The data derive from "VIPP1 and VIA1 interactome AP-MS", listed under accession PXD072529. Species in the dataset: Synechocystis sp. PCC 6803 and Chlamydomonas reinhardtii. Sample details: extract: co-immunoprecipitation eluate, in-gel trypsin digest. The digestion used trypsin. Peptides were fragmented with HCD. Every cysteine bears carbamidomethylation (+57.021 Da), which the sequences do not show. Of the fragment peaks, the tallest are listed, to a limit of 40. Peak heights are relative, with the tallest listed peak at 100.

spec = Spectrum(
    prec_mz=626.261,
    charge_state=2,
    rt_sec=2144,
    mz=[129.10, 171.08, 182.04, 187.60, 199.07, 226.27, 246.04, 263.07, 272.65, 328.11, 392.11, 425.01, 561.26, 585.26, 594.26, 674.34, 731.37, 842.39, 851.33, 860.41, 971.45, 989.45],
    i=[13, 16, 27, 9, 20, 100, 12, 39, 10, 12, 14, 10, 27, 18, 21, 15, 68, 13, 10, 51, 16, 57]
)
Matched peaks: [(561.26, "y4"), (674.34, "y5 +L"), (731.37, "y6 +G"), (860.41, "y7 +E"), (989.45, "y8 +E"), (263.07, "b2 +DM[Oxidation]"), (392.11, "b3 +E"), (842.39, "y7-H2O"), (971.45, "y8-H2O"), (199.07, "b2-CH4SO"), (328.11, "b3-CH4SO"), (594.26, "p-CH4SO²⁺")]
Leading candidate: DM[Oxidation]EEGLEQER
Confidence in the match: near certain
Lower-ranked matches: none found
Mods: oxidation on M2; Explained intensity: 61%; Backbone bonds with an ion: 5 of 9; Protein match: Uncharacterized protein (CHLRE_18g749797v5, A0A2K3CNK3); Position in protein: 584-593; Protein's organism: Chlamydomonas reinhardtii; Stretches of unproven order: D1-M2, E7-R10